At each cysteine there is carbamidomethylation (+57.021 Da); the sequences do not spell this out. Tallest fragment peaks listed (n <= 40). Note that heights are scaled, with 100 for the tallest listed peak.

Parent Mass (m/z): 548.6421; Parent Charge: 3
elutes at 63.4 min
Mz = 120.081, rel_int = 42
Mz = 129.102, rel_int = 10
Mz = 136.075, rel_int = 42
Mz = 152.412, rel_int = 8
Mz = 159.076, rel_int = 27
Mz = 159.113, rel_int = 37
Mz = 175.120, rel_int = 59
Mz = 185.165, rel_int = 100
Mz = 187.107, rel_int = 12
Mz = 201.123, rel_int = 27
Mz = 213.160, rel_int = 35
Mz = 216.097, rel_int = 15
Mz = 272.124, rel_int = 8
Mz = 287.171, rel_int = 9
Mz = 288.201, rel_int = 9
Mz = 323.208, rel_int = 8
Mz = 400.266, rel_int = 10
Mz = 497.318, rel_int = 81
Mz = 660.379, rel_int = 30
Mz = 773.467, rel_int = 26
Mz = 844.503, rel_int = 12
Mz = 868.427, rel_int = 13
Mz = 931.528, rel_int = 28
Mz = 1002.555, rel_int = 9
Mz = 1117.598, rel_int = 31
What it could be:
  VLTGGVDASALYPPKR (firm, 99%)
Theoretical neutral mass: 1642.9043 Da
Cleavages seen: 9 of 15
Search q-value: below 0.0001
Precursor neutral mass: 1642.904 Da
Peaks accounted for: 136.075: imm Y; 159.076: internal TG; 175.120: y1; 185.165: a2; 213.160: b2; 216.097: internal TGG; 272.124: internal GVD; 323.208: internal PPK; 400.266: y3; 497.318: y4; 660.379: y5; 773.467: y6; 844.503: y7; 931.528: y8; 1117.598: y10

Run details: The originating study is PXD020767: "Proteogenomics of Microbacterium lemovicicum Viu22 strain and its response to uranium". Sample source (organism): Microbacterium sp. LEw-1055. Conditions of this sample: strain: Viu22. The proteins were cleaved with trypsin. These spectra were measured on Q Exactive HF.